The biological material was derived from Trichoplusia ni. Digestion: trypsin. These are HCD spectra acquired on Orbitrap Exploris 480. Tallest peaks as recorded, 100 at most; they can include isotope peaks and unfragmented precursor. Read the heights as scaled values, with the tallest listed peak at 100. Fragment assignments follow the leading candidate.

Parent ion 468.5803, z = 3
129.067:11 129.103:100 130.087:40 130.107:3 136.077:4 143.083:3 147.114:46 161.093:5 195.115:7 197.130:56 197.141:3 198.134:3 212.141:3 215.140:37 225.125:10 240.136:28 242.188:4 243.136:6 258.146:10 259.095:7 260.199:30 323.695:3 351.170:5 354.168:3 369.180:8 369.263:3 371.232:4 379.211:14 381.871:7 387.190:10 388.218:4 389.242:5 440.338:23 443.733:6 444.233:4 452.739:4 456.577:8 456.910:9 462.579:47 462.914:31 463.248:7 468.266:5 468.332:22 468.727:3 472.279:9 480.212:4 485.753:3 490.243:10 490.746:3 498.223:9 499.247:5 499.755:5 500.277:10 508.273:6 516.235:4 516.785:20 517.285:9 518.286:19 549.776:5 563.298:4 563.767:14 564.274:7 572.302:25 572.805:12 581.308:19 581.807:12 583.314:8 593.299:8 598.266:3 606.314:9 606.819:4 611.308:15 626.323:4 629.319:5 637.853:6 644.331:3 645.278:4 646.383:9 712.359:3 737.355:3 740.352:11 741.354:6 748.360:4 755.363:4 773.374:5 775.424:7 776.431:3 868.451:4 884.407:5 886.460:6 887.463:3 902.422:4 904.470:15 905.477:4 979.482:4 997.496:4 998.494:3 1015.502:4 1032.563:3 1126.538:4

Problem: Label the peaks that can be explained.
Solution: 129.10 = y1-H2O, 130.09 = y1-NH3, 130.11 = y1-H2O isotope, 147.11 = y1, 215.14 = a2, 225.13 = b2-H2O, 240.14 = internal EK-H2O, 242.19 = y2-H2O, 243.14 = b2, 258.15 = internal EK, 259.10 = internal EE, 260.20 = y2, 323.70 = y5 2+, 354.17 = b3-H2O, 369.18 = internal EKE-H2O, 371.23 = y3-H2O, 379.21 = y6-H2O 2+, 387.19 = internal EKE, 388.22 = y6 2+, 389.24 = y3, 443.73 = b7 2+, 444.23 = b7 2+ isotope, 452.74 = y7 2+, 462.58 = prec-H2O 3+, 462.91 = prec-H2O 3+ isotope, 463.25 = prec-H2O 3+ 2nd isotope, 472.28 = a4, 499.25 = b8-H2O 2+, 500.28 = b4, 508.27 = y8-NH3 2+, 516.24 = internal EKEE, 516.79 = y8 2+, 517.29 = y8 2+ isotope, 518.29 = y4, 563.77 = b9-H2O 2+, 564.27 = b9-H2O 2+ isotope, 572.30 = y9-H2O 2+, 572.81 = y9-H2O 2+ isotope, 581.31 = y9 2+, 581.81 = y9 2+ isotope, 611.31 = b5-H2O, 629.32 = b5, 637.85 = y10 2+, 646.38 = y5, 740.35 = b6-H2O, 741.35 = b6-H2O isotope, 775.42 = y6, 776.43 = y6 isotope, 868.45 = b7-H2O, 886.46 = b7, 887.46 = b7 isotope, 904.47 = y7, 905.48 = y7 isotope, 997.50 = b8-H2O, 998.49 = b8-H2O isotope, 1015.50 = b8, 1032.56 = y8, 1126.54 = b9-H2O

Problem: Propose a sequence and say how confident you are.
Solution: EIEKEEKEEIK (near certain)

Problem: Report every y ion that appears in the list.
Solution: y1, y2, y3, y4, y5, y6, y7, y8, y9 and y10.

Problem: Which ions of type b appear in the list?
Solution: b2, b4, b5, b7 and b8.

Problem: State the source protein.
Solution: Probable splicing factor, arginine/serine-rich 7 (LOC113503821, A0A7E5WLV7), residues 398 to 408.

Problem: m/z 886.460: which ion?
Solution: The ion b7 gives the peak at m/z 886.460; it corresponds to the first 7 residues (EIEKEEK), charge 1+.